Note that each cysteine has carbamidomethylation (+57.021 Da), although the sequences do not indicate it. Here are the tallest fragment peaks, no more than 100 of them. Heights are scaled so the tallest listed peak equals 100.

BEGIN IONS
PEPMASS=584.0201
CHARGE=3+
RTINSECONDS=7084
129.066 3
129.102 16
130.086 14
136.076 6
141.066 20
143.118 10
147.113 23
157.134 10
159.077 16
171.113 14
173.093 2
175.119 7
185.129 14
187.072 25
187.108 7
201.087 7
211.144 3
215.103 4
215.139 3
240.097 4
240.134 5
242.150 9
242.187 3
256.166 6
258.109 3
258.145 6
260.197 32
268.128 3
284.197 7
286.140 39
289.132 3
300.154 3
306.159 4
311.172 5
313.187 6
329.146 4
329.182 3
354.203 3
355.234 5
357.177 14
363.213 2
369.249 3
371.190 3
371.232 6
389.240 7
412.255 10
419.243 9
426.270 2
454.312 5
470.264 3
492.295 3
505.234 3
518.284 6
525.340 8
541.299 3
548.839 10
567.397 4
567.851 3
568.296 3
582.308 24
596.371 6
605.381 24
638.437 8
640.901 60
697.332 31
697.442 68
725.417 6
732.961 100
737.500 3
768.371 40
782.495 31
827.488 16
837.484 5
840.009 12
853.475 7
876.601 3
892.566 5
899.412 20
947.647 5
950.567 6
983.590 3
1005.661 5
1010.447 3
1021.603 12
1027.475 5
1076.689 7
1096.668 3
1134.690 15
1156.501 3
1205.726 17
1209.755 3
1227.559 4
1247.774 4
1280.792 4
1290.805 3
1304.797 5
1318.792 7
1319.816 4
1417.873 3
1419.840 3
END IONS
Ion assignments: 147.11 (y1); 260.20 (y2); 389.24 (y3); 518.28 (y4); 827.49 (y7); 983.59 (y8); 492.30 (y8^2+); 1096.67 (y9); 548.84 (y9^2+); 1209.76 (y10); 605.38 (y10^2+); 1280.79 (y11); 640.90 (y11^2+); 697.44 (y12^2+); 732.96 (y13^2+); 782.50 (y14^2+); 840.01 (y15^2+); 187.07 (b2); 286.14 (b3); 357.18 (b4); 470.26 (b5); 541.30 (b6); 129.10 (y1-H2O); 130.09 (y1-NH3); 242.19 (y2-H2O); 371.23 (y3-H2O); 596.37 (y10-H2O^2+); 268.13 (b3-H2O); 159.08 (a2); 258.15 (a3); 329.18 (a4); 143.12 (internal-VA-CO); 157.13 (internal-AL-CO); 171.11 (internal-VA); 185.13 (internal-AL); 187.11 (internal-DV-CO); 211.14 (internal-PL); 215.10 (internal-DV); 256.17 (internal-ALA); 284.20 (internal-VAL); 355.23 (internal-VALA); 369.25 (internal-ALAL); 454.31 (internal-ALLR); 568.30 (internal-PLVEE)
Peptide matches:
1. ADVALALLRPLVEELK | firm
Modified residues: none
Monoisotopic mass: 1749.0400 Da
Precursor mass error: -0.9 ppm
Bond coverage: 13 of 15
Protein: Cytochrome c domain-containing protein (EHO51_13280, A0A3G8M8G8)

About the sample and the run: Taxonomy: Methylocystis hydrogenophila. Recorded for this sample: strain: SC2; material: cells. Digestion protease: trypsin. Recorded on Q Exactive.